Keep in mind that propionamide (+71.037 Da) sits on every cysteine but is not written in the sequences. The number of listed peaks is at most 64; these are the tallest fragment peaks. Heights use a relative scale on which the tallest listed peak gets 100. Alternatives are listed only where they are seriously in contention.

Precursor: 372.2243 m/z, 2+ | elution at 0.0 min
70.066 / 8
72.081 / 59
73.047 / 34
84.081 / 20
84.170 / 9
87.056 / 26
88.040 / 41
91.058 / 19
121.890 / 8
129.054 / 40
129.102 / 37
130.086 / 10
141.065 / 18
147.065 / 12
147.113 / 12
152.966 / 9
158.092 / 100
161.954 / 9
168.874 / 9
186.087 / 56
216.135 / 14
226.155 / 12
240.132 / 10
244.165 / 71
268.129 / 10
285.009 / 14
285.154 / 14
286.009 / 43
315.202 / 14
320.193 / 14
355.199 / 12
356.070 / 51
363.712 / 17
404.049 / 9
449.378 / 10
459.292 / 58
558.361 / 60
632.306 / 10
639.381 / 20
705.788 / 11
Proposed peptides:
* NAVSKPK [0.95]
Modified residues: none | Calculated monoisotopic mass: 742.4337 Da | Mass error: +0.4 ppm | Intensity explained: 59% | Cleavages seen: 5 of 6 | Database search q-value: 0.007 | Precursor neutral mass: 742.434 Da | Residues whose order the peaks leave open: S4-K5
Ion assignments: 70.066 -> imm(P), 72.081 -> imm(V), 84.081 -> imm(K-NH3), 87.056 -> a1, 129.102 -> y1-H2O, 130.086 -> y1-NH3, 147.113 -> y1, 158.092 -> a2, 186.087 -> b2, 216.135 -> internal SK, 226.155 -> y2-H2O, 244.165 -> y2, 268.129 -> b3-NH3, 285.154 -> b3, 315.202 -> y6²⁺, 363.712 -> precursor-NH3²⁺, 459.292 -> y4, 558.361 -> y5

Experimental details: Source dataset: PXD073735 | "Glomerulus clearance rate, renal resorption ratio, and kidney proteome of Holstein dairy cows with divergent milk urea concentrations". The sample analysed here came from Bos taurus. Conditions of this sample: strain: German Holstein; material: kidney cortex and medulla; medium: total mixed ration, 15% crude protein. Cleaved with trypsin. Data acquired on Q Exactive HF.